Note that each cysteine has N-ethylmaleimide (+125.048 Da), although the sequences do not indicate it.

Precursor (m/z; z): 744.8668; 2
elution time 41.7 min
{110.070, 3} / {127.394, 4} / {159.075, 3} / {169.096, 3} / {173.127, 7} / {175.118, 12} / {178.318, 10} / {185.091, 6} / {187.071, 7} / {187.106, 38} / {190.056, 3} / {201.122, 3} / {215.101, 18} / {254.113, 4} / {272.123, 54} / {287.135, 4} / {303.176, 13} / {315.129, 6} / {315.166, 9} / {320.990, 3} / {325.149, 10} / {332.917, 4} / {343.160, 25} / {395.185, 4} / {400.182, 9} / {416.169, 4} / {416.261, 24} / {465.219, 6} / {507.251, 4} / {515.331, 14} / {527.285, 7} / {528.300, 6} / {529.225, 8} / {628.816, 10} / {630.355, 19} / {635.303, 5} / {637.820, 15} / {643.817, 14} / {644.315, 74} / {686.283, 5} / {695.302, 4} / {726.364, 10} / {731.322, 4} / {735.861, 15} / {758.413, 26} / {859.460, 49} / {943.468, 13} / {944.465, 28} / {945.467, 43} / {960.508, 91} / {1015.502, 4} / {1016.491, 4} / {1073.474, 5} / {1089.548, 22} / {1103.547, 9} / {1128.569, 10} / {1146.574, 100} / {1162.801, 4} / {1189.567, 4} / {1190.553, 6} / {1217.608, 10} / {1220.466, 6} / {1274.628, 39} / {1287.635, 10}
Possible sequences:
1) DVGAGETTQDVLQR, probability 99%
Monoisotopic mass: 1487.7216 Da | Mass error: -1.7 ppm | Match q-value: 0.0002 | Source protein: Proteophosphoglycan ppg4 (FGENESH: predicted gene_1.304, A0A0K3C6G3) | Location: 566-579 | Organism: Rhodotorula toruloides | Precursor neutral mass: 1487.719 Da | Residues the ladder does not order: D1-V2
Matched peaks:
159.075 internal GE-CO
175.118 y1
187.071 internal GE
187.106 a2
215.101 b2
254.113 b3-H2O
272.123 b3
303.176 y2
315.129 internal GAGE
315.166 a4
325.149 b4-H2O
343.160 b4
400.182 b5
416.261 y3
515.331 y4
529.225 b6
628.816 y12-H2O++
630.355 y5
637.820 y12++
731.322 b8
735.861 prec-H2O++
758.413 y6
859.460 y7
960.508 y8
1073.474 b11
1089.548 y9
1128.569 y10-H2O
1146.574 y10
1217.608 y11
1274.628 y12

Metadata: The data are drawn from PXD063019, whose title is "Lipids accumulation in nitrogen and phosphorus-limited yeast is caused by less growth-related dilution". Species listed for the study: Yarrowia lipolytica and Rhodotorula toruloides. Experimental condition: strain: IFO0880; material: cells; method: label-free data-dependent acquisition, Orbitrap Fusion Lumos. Digestion protease: trypsin. Peptides were fragmented with HCD.